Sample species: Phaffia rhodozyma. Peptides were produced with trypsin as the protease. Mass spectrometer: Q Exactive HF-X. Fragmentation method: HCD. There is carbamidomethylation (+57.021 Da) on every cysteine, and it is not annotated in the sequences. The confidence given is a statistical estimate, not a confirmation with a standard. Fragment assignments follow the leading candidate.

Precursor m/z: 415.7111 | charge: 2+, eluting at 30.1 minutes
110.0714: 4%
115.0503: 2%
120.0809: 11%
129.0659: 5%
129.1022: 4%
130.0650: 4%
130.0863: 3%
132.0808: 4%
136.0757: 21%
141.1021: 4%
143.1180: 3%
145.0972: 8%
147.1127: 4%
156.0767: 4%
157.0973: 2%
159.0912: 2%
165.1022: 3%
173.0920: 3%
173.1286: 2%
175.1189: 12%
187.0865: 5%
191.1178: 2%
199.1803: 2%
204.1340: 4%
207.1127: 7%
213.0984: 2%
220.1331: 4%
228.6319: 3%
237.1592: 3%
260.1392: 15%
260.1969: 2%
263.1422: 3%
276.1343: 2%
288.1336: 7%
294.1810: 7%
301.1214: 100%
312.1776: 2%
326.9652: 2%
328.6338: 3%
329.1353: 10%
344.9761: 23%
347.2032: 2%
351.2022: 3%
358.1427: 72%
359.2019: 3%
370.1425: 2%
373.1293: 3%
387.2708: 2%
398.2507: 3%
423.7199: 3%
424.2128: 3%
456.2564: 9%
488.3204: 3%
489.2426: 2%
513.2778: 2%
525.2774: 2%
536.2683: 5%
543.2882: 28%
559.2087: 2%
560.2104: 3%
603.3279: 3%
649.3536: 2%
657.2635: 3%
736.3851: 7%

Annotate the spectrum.
| m/z | ion |
|---|---|
| 159.0912 | immonium W |
| 175.1189 | y1+ |
| 228.6319 | y4++ |
| 260.1392 | a2+ |
| 263.1422 | y5-H2O++ |
| 288.1336 | b2+ |
| 359.2019 | y3+ |
| 456.2564 | y4+ |
| 525.2774 | y5-H2O+ |
| 543.2882 | y5+ |

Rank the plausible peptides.
TWSPPSR
Match probability: 95%
Competing matches: none

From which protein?
Predicted dioxygenase (A0A0F7SMH8), residues 609 to 615.

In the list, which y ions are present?
y1, y3, y4 and y5.

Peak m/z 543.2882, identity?
For m/z 543.2882, the assignment is y5+: the last 5 residues (SPPSR), charge 1+.

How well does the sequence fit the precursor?
Using the theoretical m/z of 415.7114, one obtains an error of -0.7 ppm.